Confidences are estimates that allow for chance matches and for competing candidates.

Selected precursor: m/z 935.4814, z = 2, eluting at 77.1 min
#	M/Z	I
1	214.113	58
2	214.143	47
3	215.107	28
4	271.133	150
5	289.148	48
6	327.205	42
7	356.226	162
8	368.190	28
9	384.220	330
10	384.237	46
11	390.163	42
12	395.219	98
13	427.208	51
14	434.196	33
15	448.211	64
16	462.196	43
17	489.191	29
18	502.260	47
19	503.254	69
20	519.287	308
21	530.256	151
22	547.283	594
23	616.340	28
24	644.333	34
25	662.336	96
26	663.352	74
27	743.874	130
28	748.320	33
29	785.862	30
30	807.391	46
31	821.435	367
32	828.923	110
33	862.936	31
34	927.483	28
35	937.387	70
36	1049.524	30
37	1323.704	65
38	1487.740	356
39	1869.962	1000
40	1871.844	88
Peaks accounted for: y3 395.219, y7 821.435, y11++ 662.336, y12++ 743.874, y14++ 828.923, b2 214.113, b3 271.133, b4 384.220, b5 547.283, b6 644.333, b7 807.391, b9 1049.524, b5-NH3 530.256, a4 356.226, a5 519.287, a6 616.340, int PYE 390.163
Match: NVGIYPYEIPSIEFTK [probable]
Chemical formula: C89H132N18O26; Calculated monoisotopic mass: 1868.9560 Da; Error: -4.2 ppm; Share of listed intensity explained: 54%; Cleavages seen: 8 of 15; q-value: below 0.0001

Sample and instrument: The peptides result from digestion with trypsin.